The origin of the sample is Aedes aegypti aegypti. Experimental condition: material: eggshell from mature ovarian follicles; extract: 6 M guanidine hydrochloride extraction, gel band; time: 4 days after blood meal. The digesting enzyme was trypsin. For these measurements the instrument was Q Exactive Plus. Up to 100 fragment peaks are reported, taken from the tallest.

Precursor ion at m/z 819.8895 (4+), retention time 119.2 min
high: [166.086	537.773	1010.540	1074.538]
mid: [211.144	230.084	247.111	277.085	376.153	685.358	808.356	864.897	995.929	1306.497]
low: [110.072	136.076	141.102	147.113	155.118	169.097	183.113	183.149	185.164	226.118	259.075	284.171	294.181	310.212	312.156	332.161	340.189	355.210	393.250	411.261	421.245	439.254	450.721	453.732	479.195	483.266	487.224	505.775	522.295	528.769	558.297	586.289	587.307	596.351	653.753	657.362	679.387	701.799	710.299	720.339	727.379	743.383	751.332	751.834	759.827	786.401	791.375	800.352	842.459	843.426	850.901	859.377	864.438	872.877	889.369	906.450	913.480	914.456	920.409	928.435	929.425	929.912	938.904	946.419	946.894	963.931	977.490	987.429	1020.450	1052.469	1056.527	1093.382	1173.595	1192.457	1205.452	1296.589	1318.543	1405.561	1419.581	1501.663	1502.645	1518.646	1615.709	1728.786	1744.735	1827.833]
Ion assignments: y1 (147.113), y2 (284.171), y3 (355.210), y4 (483.266), y5 (596.351), y6 (743.383), y7 (906.450), y7(2+) (453.732), y8 (977.490), y9 (1074.538), y9(2+) (537.773), y10(2+) (587.307), y22(2+) (1296.589), b2 (247.111), b3 (376.153), b5 (586.289), b6 (685.358), b7 (786.401), b8 (843.426), b15(2+) (889.369), b16(2+) (938.904), b17(2+) (995.929), b18(2+) (1052.469), y6-CH4SO (679.387), y9-CH4SO (1010.540), y9-CH4SO(2+) (505.775), b2-CH4SO (183.113), b3-CH4SO (312.156), b5-CH4SO (522.295), a5 (558.297), a6 (657.362), int(PA-CO) (141.102), int(PA) (169.097), int(PL-CO) (183.149), int(PL) (211.144), int(M(ox)E-H2O) (259.075), int(M(ox)E) (277.085), int(PLV) (310.212), int(PAY) (332.161), int(EPL) (340.189), int(PLVT) (411.261), int(EPLV) (439.254), int(PAYM(ox)) (479.195), int(M(ox)EPL) (487.224), int(PAYM(ox)IQ) (720.339), imm. H (110.072), imm. Y (136.076)
Matches:
- VM(ox)EPLVTGEC(cam)ETHYDVNLVPAYM(ox)IQAHK 99%
Elemental formula: C143H222N36O46S3 | Theoretical neutral mass: 3275.5301 Da | Mass error: -0.4 ppm | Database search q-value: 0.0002